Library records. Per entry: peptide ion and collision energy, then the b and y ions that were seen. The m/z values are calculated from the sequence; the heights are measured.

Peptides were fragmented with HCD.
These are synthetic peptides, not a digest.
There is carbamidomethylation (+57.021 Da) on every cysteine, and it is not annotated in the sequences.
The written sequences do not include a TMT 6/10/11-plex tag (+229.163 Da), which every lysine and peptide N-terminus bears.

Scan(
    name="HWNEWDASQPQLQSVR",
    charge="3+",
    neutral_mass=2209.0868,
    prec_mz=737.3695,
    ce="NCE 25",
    data={175.119: (4.0, "y1"), 274.187: (1.0, "y2"), 334.179: (4.0, "b3++"), 361.219: (6.0, "y3"), 367.229: (6.0, "b1"), 398.701: (13.0, "b4++"), 414.240: (28.0, "y7++"), 489.278: (7.0, "y4"), 491.740: (8.0, "b5++"), 549.254: (53.0, "b6++"), 553.308: (5.0, "b2"), 584.772: (30.0, "b7++"), 602.362: (8.0, "y5"), 628.288: (13.0, "b8++"), 667.351: (6.0, "b3"), 692.318: (8.0, "b9++"), 730.421: (5.0, "y6"), 796.394: (17.0, "b4"), 804.873: (2.0, "b11++"), 827.473: (100.0, "y7"), 861.415: (1.0, "b12++"), 955.532: (11.0, "y8"), 982.473: (5.0, "b5"), 1042.564: (12.0, "y9"), 1097.500: (9.0, "b6"), 1113.601: (5.0, "y10"), 1168.537: (5.0, "b7"), 1228.628: (6.0, "y11"), 1255.569: (4.0, "b8"), 1383.628: (9.0, "b9")}
)

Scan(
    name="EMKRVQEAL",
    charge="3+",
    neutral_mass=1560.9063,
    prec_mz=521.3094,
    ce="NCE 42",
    data={132.102: (100.0, "y1"), 203.139: (40.5, "y2"), 359.213: (95.2, "b1"), 424.259: (81.0, "b3++"), 502.310: (21.4, "b4++"), 551.844: (76.2, "b5++"), 680.395: (21.4, "b7++"), 715.410: (28.6, "y6")}
)

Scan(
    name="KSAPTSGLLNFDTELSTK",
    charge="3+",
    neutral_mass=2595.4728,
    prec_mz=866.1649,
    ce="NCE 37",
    data={294.218: (2.0, "b1++"), 337.734: (3.0, "b2++"), 373.252: (14.0, "b3++"), 376.276: (23.0, "y1"), 421.779: (3.0, "b4++"), 472.302: (11.0, "b5++"), 477.323: (23.0, "y2"), 515.818: (16.0, "b6++"), 544.329: (100.0, "b7++"), 564.355: (53.0, "y3"), 600.871: (90.0, "b8++"), 657.413: (36.0, "b9++"), 674.460: (5.0, "b2"), 677.440: (28.0, "y4"), 714.435: (34.0, "b10++"), 745.497: (12.0, "b3"), 787.969: (4.0, "b11++"), 806.482: (11.0, "y5"), 845.482: (12.0, "b12++"), 896.006: (2.0, "b13++"), 907.530: (14.0, "y6"), 943.598: (2.0, "b5"), 960.528: (3.0, "b14++"), 1022.557: (13.0, "y7"), 1030.630: (2.0, "b6"), 1087.651: (7.0, "b7"), 1169.625: (6.0, "y8"), 1200.735: (6.0, "b8"), 1283.668: (6.0, "y9"), 1313.819: (3.0, "b9"), 1396.752: (2.0, "y10"), 1427.862: (1.0, "b10")}
)

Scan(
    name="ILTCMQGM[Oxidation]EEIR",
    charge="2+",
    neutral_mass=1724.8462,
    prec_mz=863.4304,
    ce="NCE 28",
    data={175.119: (36.0, "y1"), 288.203: (74.0, "y2"), 343.254: (100.0, "b1"), 417.246: (27.0, "y3"), 456.338: (61.0, "b2"), 546.288: (7.0, "y4"), 557.386: (26.0, "b3"), 717.417: (13.0, "b4"), 750.345: (10.0, "y6"), 848.457: (20.0, "b5"), 878.404: (8.0, "y7"), 976.516: (23.0, "b6"), 1033.537: (6.0, "b7"), 1169.475: (10.0, "y9"), 1270.522: (13.0, "y10"), 1383.607: (25.0, "y11"), 1438.658: (16.0, "b10")}
)